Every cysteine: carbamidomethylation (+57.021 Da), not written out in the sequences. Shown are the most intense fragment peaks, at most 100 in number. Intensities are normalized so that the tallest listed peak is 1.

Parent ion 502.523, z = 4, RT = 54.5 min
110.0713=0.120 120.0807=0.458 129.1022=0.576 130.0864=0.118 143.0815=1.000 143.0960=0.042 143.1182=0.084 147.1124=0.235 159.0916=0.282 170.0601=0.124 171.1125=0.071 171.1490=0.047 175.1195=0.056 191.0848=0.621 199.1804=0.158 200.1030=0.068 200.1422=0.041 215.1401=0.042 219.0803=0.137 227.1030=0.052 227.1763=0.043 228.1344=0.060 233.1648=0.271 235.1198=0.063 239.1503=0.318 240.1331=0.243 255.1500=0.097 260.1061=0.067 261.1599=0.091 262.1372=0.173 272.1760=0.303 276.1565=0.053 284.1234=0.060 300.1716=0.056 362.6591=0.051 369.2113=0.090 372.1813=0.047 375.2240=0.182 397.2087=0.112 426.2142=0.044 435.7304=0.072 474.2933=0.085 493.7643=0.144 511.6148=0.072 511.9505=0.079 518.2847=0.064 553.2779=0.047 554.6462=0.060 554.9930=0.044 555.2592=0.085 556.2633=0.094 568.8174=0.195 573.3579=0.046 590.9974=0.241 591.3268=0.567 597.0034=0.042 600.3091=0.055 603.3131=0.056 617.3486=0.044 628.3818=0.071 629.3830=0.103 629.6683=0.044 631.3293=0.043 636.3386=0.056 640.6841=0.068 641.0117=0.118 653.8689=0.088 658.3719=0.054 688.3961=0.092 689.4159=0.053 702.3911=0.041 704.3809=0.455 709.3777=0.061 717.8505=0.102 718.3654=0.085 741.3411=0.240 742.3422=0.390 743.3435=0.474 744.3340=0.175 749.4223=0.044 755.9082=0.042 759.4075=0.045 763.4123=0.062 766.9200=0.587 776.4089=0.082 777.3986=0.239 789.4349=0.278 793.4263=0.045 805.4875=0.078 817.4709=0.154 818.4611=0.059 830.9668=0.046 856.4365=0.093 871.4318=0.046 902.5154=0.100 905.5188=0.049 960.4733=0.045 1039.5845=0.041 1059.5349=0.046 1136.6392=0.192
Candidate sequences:
#1 SMQKPEGLPHITDVVLDK [0.99]
Modified residues: none; Formula: C88H147N23O28S; Calculated mass: 2006.0507 Da; Species: Mus musculus; Peptide ends: one end was not made by the enzyme; Order not fixed by the main ion series: P5-E6, G7-L8
Ions assigned: a2 191.0848, y14++ 766.9200, y1-H2O 129.1022, y7 789.4349, y1 147.1124, y10++ 568.8174, y10 1136.6392, y3 375.2240, y2 262.1372, b2 219.0803, immonium H 110.0713, y1-NH3 130.0864, int(PEGL) 397.2087, b13++ 717.8505, y8 902.5154, y6 688.3961, y12++ 653.8689, y4 474.2933, b5-NH3 555.2592, y14+++ isotope 511.9505, y14+++ 511.6148, y17+++ 640.6841, y13-H2O++ 709.3777, int(PEG) 284.1234, b10++ 553.2779, y5 573.3579, y15++ 830.9668, b8 871.4318, y16+++ 597.0034, y9 1039.5845

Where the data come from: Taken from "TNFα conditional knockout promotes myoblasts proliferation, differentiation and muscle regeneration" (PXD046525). Taxon: Mus musculus. Protease for the digest: trypsin. These are HCD spectra acquired on Orbitrap Exploris 480.